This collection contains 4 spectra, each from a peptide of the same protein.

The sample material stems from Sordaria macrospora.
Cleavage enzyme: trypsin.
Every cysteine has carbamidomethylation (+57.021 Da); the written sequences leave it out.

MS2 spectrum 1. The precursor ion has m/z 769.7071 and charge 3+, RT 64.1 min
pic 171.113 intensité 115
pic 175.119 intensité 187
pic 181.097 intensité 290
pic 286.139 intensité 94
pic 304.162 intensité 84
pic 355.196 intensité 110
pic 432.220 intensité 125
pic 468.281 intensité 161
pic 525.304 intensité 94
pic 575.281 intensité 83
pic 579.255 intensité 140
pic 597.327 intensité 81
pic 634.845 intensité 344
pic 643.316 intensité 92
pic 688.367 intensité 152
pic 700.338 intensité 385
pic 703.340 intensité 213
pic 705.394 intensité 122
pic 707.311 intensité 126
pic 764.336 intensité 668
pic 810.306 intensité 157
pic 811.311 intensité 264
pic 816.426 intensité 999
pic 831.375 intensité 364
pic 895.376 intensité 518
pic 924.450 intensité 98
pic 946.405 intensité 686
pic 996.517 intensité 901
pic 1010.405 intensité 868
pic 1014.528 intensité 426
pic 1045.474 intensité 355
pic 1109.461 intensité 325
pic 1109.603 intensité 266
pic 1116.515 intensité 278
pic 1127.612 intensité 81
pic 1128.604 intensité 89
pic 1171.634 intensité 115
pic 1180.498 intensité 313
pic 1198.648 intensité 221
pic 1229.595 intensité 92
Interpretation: IPSAVGYQPTLAVDMGQM(ox)QER
Reliability: 98%
Annotated peaks:
b8: 816.426
b10-H2O: 996.517
y8: 1010.405
y8-CH4SO: 946.405
y6: 764.336
y7: 895.376
b10: 1014.528
y6-CH4SO: 700.338
y7-CH4SO: 831.375
y9-CH4SO: 1045.474
y10: 1180.498
y10-CH4SO: 1116.515
b11-H2O: 1109.603
b12: 1198.648
y1: 175.119
b5: 468.281
b7: 688.367
y4: 579.255
y5: 707.311
y3: 432.220
internal-AV: 171.113
internal-PSAV: 355.196
b6: 525.304
internal-AVD: 286.139
y5-CH4SO: 643.316
y11-CH4SO: 1229.595
y2: 304.162
internal-PSAVGY: 575.281
internal-PTLAVD: 597.327
b11: 1127.612

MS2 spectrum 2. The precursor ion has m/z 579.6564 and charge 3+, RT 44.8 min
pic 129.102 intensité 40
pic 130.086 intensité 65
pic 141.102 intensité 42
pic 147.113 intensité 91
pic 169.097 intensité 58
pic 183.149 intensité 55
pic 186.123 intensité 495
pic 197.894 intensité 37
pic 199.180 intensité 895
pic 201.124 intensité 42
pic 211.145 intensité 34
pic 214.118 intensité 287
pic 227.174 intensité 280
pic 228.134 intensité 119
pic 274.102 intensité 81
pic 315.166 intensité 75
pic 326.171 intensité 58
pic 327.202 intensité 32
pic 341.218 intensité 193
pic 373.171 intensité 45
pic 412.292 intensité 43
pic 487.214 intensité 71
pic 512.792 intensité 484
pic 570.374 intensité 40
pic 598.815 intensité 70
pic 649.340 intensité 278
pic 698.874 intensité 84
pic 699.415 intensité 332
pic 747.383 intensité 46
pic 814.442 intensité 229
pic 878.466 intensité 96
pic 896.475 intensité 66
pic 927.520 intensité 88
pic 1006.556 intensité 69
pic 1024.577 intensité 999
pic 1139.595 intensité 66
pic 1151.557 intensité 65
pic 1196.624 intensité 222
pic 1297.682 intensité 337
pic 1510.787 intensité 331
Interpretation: IINVTGDPIDERGPIK
Reliability: 99%
Annotated peaks:
y9: 1024.577
a2: 199.180
internal-NV-CO: 186.123
y9²⁺: 512.792
y12: 1297.682
y6: 699.415
y14: 1510.787
internal-NV: 214.118
b2: 227.174
y12²⁺: 649.340
y7: 814.442
y11: 1196.624
b3: 341.218
internal-IN: 228.134
y1: 147.113
y8: 927.520
y13²⁺: 698.874
internal-TGD: 274.102
internal-NVT: 315.166
y11²⁺: 598.815
y10: 1139.595
y1-NH3: 130.086
internal-DPI: 326.171
internal-PI-CO: 183.149
y14-NH3²⁺: 747.383
internal-VTGD: 373.171
internal-VT: 201.124
y1-H2O: 129.102
y5: 570.374
internal-PI: 211.145
internal-INV: 327.202

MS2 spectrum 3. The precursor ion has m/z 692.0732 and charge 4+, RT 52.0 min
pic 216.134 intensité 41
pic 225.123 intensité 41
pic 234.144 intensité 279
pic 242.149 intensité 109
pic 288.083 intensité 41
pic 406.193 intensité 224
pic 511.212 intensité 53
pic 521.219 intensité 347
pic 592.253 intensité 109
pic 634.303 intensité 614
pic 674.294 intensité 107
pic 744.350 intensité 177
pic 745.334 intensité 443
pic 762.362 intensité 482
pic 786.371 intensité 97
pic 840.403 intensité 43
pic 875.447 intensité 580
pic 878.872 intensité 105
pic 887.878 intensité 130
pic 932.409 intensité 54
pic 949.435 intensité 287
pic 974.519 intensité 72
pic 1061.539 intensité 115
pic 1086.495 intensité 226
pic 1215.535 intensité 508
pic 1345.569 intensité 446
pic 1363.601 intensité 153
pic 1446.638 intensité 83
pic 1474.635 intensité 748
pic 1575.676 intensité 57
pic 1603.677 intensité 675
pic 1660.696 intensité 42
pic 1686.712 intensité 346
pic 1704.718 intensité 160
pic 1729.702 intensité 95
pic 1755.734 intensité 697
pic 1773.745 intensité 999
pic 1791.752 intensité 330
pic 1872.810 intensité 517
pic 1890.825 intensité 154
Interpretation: TREGNDLYHEMQETSVIQLDGDSK
Reliability: 99%
Annotated peaks:
b15-H2O: 1773.745
b12: 1474.635
b13: 1603.677
y6: 634.303
y8: 875.447
b16-H2O: 1872.810
b10: 1215.535
y7: 762.362
y7-NH3: 745.334
y5: 521.219
b14-H2O: 1686.712
b15: 1791.752
b8: 949.435
y2: 234.144
b9: 1086.495
y4: 406.193
y7-H2O: 744.350
b14: 1704.718
b16: 1890.825
y10: 1061.539
internal-IQ: 242.149
b7: 786.371
a12: 1446.638
y9: 974.519
a13: 1575.676
b8-NH3: 932.409
internal-DGD: 288.083
y2-H2O: 216.134

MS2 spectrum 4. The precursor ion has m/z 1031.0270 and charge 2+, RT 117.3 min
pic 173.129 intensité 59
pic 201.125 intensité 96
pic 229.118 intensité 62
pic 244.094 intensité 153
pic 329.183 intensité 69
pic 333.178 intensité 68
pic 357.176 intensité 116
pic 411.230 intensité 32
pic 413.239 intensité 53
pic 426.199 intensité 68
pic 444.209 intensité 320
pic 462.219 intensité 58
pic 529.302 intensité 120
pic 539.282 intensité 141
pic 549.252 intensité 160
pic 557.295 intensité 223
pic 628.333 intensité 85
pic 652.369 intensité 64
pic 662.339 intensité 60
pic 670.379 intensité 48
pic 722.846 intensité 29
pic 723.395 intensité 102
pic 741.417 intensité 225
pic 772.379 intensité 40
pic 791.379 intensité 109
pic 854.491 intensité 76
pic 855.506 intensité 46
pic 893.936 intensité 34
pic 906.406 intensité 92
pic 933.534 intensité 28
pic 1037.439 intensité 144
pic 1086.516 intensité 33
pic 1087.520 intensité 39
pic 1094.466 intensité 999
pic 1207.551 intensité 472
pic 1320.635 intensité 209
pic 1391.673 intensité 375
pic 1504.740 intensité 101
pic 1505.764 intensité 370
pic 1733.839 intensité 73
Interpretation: SLQDIIAILGMDELSEADK
Reliability: 99%
Annotated peaks:
y10: 1094.466
y11: 1207.551
y13: 1391.673
b4: 444.209
b7: 741.417
b5: 557.295
y12: 1320.635
y5: 549.252
internal-QD: 244.094
y9: 1037.439
b5-H2O: 539.282
a5: 529.302
internal-LQD: 357.176
y7: 791.379
b7-H2O: 723.395
y14: 1504.740
b2: 201.125
y8: 906.406
b8: 854.491
b3: 329.183
b4-H2O: 426.199
y3: 333.178
b6-H2O: 652.369
internal-DI: 229.118
y6: 662.339
a2: 173.129
y4: 462.219
internal-DIIA: 413.239
b6: 670.379

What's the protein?
ATP synthase subunit beta (SMACR_04164, A0A8S8ZKG8).

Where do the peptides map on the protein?
IINVTGDPIDERGPIK (133-148), TREGNDLYHEMQETSVIQLDGDSK (229-252), IPSAVGYQPTLAVDMGQMQER (313-333), SLQDIIAILGMDELSEADK (421-439).

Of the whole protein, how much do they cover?
The coverage comes to 80 of 519 residues, or 15%.